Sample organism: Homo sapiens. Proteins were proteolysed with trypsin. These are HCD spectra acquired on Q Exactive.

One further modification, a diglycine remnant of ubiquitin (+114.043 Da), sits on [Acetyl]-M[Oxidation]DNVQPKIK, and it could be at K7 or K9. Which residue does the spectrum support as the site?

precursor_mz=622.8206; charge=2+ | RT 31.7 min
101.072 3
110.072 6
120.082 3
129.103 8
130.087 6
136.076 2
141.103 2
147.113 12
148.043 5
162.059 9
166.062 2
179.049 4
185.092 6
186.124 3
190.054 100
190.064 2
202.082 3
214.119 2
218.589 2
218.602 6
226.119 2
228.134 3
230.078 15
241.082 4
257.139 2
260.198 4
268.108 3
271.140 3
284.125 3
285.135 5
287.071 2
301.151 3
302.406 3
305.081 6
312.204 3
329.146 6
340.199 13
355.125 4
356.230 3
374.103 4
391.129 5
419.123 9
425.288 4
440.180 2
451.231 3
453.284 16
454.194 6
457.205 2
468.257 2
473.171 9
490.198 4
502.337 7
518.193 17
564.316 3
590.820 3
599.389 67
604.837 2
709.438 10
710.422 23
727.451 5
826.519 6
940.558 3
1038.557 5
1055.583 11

Placement on K7 fits y1 at 147.113 and y2 at 260.198; placement on K9 does not. The modification is assigned to K7: [Acetyl]-M[Oxidation]DNVQPK[GG]IK.

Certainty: 99%
Labelled peaks: 147.113 -> y1; 260.198 -> y2; 502.337 -> y3; 599.389 -> y4; 727.451 -> y5; 826.519 -> y6; 940.558 -> y7; 1055.583 -> y8; 190.054 -> b1; 305.081 -> b2; 419.123 -> b3; 518.193 -> b4; 129.103 -> y1-H2O; 130.087 -> y1-NH3; 710.422 -> y5-NH3; 1038.557 -> y8-NH3; 241.082 -> b2-CH4SO; 287.071 -> b2-H2O; 355.125 -> b3-CH4SO; 454.194 -> b4-CH4SO; 162.059 -> a1; 391.129 -> a3; 490.198 -> a4; 590.820 -> precursor-CH4SO++; 186.124 -> internal-NV-CO; 202.082 -> internal-DN-CO; 214.119 -> internal-NV; 226.119 -> internal-QP; 228.134 -> internal-VQ; 230.078 -> internal-DN; 312.204 -> internal-PK[GG]-CO; 329.146 -> internal-DNV; 340.199 -> internal-PK[GG]; 356.230 -> internal-K[GG]I; 453.284 -> internal-PK[GG]I; 457.205 -> internal-DNVQ; 468.257 -> internal-QPK[GG]; 101.072 -> Q immonium